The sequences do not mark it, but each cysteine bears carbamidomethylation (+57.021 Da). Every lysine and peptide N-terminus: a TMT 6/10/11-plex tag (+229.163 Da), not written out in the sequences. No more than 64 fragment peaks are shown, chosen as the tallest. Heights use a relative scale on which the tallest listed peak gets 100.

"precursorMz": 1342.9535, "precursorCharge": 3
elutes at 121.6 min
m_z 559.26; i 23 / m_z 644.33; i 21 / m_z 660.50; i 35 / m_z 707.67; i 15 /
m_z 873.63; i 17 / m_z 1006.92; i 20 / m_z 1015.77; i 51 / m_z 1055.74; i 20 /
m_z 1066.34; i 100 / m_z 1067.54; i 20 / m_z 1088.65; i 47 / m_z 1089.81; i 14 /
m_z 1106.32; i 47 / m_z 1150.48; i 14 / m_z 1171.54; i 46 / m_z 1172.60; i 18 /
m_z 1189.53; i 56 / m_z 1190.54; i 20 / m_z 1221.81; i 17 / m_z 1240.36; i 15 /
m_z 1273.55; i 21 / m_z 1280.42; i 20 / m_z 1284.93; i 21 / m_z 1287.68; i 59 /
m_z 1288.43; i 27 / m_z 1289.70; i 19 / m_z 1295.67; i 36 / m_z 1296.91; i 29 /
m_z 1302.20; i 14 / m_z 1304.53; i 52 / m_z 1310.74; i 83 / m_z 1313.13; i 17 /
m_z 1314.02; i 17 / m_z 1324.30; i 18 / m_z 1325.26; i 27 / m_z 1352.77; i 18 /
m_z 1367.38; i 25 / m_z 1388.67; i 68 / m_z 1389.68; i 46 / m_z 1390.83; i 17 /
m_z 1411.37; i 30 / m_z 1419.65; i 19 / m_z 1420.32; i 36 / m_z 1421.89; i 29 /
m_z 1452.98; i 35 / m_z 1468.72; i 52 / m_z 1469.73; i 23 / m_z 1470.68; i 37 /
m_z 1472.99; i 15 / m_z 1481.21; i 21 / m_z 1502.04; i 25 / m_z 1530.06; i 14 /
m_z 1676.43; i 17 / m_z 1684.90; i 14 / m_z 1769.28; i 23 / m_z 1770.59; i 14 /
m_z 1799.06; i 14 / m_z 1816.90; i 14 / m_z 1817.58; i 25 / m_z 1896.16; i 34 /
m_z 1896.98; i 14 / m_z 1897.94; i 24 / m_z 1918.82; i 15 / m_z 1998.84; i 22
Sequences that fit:
1. SATPATDGSATPATDGSVT[Phospho]PATDGSITPATDGSVTPATDR [25%]
2. SATPATDGSATPATDGSVTPATDGS[Phospho]ITPATDGSVTPATDR [20%]
3. SATPATDGSATPATDGSVTPATDGSIT[Phospho]PATDGSVTPATDR [15%]
4. SATPATDGSATPATDGS[Phospho]VTPATDGSITPATDGSVTPATDR [5%]
5. another sequence or form [35%]
Too few site-determining ions to place the modification firmly.
Measured neutral mass: 4025.839 Da
Assigned peaks, assuming the first: y5 at 559.26 | y6 at 660.50 | b7 at 873.63 | y21^2 at 1015.77 | b10 at 1088.65 | b10+i at 1089.81 | y22^2 at 1106.32 | b24-98^2 or b11-18 at 1171.54 | b11 at 1189.53 | y13 at 1287.68 | precursor-98^3 at 1310.74 | y14 at 1388.67 | y14+i at 1389.68 | y29^2 or b28^2 at 1419.65 | y15 at 1502.04 | b18-18 at 1799.06 | b18 at 1816.90

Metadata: The sample was sourced from Mus musculus. The sample: material: striatum; treatment: L-DOPA; extract: phosphopeptide enrichment (Fe-NTA). Digested with trypsin. Fragment spectra were generated by CID and measured on Orbitrap Fusion. Low-resolution MS/MS; allow 0.5 m/z on fragment masses.